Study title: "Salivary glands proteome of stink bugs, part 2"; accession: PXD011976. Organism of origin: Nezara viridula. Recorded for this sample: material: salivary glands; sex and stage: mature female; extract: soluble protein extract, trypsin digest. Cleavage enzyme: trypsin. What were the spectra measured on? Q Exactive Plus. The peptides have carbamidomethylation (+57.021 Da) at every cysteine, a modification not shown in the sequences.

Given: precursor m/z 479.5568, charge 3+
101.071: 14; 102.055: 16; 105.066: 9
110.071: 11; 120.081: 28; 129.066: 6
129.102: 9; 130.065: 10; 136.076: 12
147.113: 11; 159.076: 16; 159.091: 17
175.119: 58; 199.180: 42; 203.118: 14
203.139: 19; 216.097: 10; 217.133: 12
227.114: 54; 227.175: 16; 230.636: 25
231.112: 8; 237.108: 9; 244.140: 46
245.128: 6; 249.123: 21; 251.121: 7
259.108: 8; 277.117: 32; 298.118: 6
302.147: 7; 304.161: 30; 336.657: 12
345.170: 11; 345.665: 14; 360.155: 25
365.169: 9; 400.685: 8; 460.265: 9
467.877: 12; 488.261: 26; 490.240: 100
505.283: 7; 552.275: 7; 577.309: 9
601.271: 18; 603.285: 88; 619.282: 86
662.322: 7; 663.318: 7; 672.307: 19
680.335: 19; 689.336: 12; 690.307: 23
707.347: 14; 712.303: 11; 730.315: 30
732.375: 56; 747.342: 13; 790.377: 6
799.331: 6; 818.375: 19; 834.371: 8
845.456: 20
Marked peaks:
y1	175.119
y2	304.161
y3	490.240
y4	619.282
y5	747.342
y6	834.371
b2	244.140
b4	488.261
b5	603.285
b5 2+	302.147
b6 2+	345.665
b7	818.375
y3-NH3 2+	237.108
y4-H2O	601.271
y5-NH3	730.315
y5-H2O 2+	365.169
b2-NH3	227.114
b6-H2O	672.307
b6-H2O 2+	336.657
b7-H2O 2+	400.685
a4	460.265
a7	790.377
internal-SQ	216.097
internal-PF-CO	217.133
internal-PF	245.128
internal-PFD	360.155
Imm-Q	101.071
Imm-E	102.055
Imm-F	120.081
Imm-W	159.091
Putative peptide: SRPFDSQEWER
P(correct): 99%
PTMs: none; Molecular formula: C62H89N19O21; Matched intensity: 61%; Backbone bonds with an ion: 8 of 10; Protein: Phosphatidylinositol diacylglycerol-lyase (NEZAVI_LOCUS3203, A0A9P0E645); Location: 157-167; Measured neutral mass: 1435.649 Da; Order taken from the database: S1-R2, P3-F4